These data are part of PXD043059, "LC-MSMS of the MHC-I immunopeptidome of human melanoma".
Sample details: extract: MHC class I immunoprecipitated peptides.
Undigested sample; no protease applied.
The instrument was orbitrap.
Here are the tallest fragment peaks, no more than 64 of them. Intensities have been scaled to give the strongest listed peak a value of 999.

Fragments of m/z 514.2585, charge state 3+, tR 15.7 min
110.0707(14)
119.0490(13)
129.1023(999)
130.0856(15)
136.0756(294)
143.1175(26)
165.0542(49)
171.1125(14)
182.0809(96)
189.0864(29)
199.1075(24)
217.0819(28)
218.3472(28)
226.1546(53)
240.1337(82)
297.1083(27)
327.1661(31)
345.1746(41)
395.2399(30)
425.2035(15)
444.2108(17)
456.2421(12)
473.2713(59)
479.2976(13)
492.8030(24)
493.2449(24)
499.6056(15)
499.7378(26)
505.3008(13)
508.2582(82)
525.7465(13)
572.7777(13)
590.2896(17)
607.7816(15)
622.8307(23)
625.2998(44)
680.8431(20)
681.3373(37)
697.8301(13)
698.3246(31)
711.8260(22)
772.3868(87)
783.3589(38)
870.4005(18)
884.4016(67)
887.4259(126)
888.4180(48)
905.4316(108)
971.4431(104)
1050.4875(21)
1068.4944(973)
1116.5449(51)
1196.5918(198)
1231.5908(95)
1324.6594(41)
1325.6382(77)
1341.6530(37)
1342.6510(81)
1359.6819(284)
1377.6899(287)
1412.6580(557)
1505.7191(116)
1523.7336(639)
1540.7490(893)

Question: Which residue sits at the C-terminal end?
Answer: Y, tyrosine.

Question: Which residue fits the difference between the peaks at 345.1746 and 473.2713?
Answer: The residue matching the gap of 128.0967 is lysine (K), residue mass 128.0950.

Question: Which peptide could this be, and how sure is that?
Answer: KSEKPSTSRDKDY [confident]

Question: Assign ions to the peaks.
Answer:
* 182.0809 = y1
* 297.1083 = y2
* 425.2035 = y3
* 783.3589 = y6
* 884.4016 = y7
* 971.4431 = y8
* 1068.4944 = y9
* 1196.5918 = y10
* 1325.6382 = y11
* 1412.6580 = y12
* 345.1746 = b3
* 473.2713 = b4
* 1116.5449 = b10
* 622.8307 = b11(2+)
* 1359.6819 = b12
* 1050.4875 = y9-H2O
* 525.7465 = y9-H2O(2+)
* 590.2896 = y10-NH3(2+)
* 697.8301 = y12-H2O(2+)
* 698.3246 = y12-NH3(2+)
* 199.1075 = b2-NH3
* 327.1661 = b3-H2O
* 456.2421 = b4-NH3
* 1341.6530 = b12-H2O
* 1342.6510 = b12-NH3
* 508.2582 = prec-H2O(3+)
* 1540.7490 = prec
* 189.0864 = int. ST
* 217.0819 = int. SE
* 226.1546 = int. KP
* 136.0756 = imm(Y)

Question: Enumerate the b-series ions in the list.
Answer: b3, b4, b10, b11 and b12.